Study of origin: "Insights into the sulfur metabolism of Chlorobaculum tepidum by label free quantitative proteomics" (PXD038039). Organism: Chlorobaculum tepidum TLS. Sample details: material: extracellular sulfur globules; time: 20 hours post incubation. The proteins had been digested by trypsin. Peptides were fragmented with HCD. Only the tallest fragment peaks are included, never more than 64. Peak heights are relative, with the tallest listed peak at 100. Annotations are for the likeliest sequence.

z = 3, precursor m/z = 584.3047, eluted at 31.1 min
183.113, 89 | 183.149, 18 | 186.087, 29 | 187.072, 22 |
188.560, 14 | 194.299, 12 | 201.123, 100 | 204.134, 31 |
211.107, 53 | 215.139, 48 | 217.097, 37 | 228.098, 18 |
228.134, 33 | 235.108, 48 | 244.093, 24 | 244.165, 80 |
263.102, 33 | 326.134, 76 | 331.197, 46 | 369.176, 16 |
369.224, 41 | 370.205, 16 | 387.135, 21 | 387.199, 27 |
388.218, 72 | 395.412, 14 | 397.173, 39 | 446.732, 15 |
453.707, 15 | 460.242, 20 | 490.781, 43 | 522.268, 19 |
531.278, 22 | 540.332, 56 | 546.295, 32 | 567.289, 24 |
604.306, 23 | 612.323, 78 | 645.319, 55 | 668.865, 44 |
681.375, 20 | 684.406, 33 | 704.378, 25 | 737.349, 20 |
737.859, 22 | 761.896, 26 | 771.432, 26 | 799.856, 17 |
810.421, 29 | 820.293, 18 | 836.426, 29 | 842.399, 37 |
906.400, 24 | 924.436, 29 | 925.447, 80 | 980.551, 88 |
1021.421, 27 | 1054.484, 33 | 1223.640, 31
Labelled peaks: a2 201.12; y2 204.13; b2-H2O 211.11; b3-H2O 326.13; y4-H2O 370.21; y4 388.22; b4-H2O 397.17; y9(2+) 490.78; y10-H2O(2+) 546.30; y11(2+) 612.32; y12(2+) 668.87; y13(2+) 704.38; y14(2+) 761.90; y9 980.55; y11 1223.64
Candidate: EVDAINEPERPIPSGK
P(correct): 0.90
Also possible: none
Modified residues: none; Cleavages seen: 7 of 15; Source protein: Bacteriochlorophyll synthase, 34 kDa subunit (bchG, H2VFJ6); Location: 110-125; Observed mass: 1749.892 Da; Residues the ladder does not order: E1-V2, N6-E7, P8-I12, P13-S14, G15-K16